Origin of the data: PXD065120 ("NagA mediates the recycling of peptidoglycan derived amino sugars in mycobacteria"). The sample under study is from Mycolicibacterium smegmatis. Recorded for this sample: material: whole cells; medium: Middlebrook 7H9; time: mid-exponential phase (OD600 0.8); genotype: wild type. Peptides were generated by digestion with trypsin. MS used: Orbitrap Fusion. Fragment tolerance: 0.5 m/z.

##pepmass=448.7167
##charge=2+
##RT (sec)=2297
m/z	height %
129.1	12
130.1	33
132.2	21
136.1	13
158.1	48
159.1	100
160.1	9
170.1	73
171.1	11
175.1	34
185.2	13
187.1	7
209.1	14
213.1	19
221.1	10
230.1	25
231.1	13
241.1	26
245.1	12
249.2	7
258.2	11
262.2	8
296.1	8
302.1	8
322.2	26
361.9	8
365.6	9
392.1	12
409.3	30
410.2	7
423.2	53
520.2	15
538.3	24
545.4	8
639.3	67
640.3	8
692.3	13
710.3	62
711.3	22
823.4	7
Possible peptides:
1) WATEFSR	99%
Modified residues: none
Elemental formula: C41H57N11O12
Calculated mass: 895.4188 Da
Precursor error: +0.0 ppm
Explained intensity: 38%
Backbone bonds with an ion: 6 of 6
Fragment matches:
ion	m/z
y1	175.1
a2	230.1
b2-NH3	241.1
y2-NH3	245.1
b2	258.2
y2	262.2
y3-NH3	392.1
y3	409.3
y3 isotope	410.2
y4	538.3
y5	639.3
y5 isotope	640.3
y6	710.3
y6 isotope	711.3